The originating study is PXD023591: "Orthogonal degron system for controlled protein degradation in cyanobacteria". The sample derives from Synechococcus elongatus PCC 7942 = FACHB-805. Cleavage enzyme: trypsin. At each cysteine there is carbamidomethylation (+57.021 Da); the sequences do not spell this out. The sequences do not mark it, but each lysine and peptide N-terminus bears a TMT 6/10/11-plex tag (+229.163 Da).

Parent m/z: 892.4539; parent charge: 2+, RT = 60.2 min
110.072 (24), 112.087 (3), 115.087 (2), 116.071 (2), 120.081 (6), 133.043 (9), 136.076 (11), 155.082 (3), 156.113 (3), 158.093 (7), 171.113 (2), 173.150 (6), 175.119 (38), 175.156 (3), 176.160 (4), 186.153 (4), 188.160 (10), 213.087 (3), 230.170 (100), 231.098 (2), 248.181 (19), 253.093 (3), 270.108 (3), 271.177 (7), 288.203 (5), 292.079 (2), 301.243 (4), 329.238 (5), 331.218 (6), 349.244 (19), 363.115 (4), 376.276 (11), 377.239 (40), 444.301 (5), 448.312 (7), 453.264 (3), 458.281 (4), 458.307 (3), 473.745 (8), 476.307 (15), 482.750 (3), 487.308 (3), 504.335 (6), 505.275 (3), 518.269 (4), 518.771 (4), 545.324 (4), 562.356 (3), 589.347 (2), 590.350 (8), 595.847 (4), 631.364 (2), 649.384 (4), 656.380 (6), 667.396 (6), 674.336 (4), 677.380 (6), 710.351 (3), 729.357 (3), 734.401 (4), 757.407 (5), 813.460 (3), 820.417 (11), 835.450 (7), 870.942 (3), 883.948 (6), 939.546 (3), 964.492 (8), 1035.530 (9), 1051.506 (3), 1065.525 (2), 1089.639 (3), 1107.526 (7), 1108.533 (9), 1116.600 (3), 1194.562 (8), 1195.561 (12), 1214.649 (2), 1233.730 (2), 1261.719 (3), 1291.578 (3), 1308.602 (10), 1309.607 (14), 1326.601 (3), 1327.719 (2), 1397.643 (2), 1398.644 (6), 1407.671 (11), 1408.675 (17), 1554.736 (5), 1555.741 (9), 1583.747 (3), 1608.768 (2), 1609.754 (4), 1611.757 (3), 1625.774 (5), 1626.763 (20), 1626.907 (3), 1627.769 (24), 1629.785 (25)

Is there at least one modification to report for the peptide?
No.

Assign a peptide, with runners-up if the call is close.
#1 FVNSGTEACMAVLR (0.99)

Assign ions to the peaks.
y1 175.119, y2 288.203, y4 458.307, y5 589.347, y7 820.417, y10 1107.526, y11 1194.562, y12 1308.602, y13 1407.671, b1 377.239, b2 476.307, b3 590.350, b4 677.380, b5 734.401, b6 835.450, b7 964.492, b8 1035.530, b9 1195.561, b10 1326.601, b11 1397.643, y1-NH3 158.093, y2-NH3 271.177, y12-NH3 1291.578, a1 349.244, a2 448.312, a3 562.356, a4 649.384, prec-NH3 2+ 883.948, internal ACM 363.115, imm(R-NH3) 112.087, imm(F) 120.081, imm(C(cam)) 133.043, intact tag 230.170, y10 M+1 1108.533, y12 M+1 1309.607, y13 M+1 1408.675

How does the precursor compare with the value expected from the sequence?
The deviation from the calculated m/z of 892.4553 is -1.5 ppm.

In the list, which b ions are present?
b1, b2, b3, b4, b5, b6, b7, b8, b9, b10 and b11.

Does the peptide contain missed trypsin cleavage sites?
Missed sites: 0.

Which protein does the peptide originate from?
Glutamate-1-semialdehyde 2,1-aminomutase (hemL, Q31QJ2), residues 119 to 132 (other genes whose proteins hold it: 2).